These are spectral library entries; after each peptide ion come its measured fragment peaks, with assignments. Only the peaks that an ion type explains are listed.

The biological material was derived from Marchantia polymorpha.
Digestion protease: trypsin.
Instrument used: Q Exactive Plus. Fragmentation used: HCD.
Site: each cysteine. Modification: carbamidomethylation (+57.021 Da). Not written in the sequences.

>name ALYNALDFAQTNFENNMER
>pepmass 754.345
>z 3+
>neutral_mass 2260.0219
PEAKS
101.071   239 imm Q | 120.081   1000 imm F | 136.075   875 imm Y |
157.133   688 a2 | 175.119   342 y1 | 185.128   420 b2 |
186.087   129 internal NA | 200.103   119 internal AQ | 216.097   119 internal TN |
235.107   102 internal DF-CO | 263.102   115 internal DF | 278.113   286 internal YN |
299.170   111 internal NAL | 304.161   142 y2 | 334.139   92 internal DFA |
348.190   94 b3 | 349.150   260 internal YNA | 414.198   90 internal NALD |
435.201   119 y3 | 516.244   138 b5-NH3 | 533.272   201 b5 |
549.243   183 y4 | 632.769   88 y10-H2O 2+ | 663.286   582 y5 |
761.381   161 b7 | 792.328   691 y6 | 908.451   117 b8 |
939.397   656 y7 | 1036.412   143 y8-NH3 | 1053.439   528 y8 |
1137.459   160 y9-NH3 | 1154.488   507 y9 | 1265.520   136 y10-NH3 |
1282.548   134 y10
//
Reliability: 0.99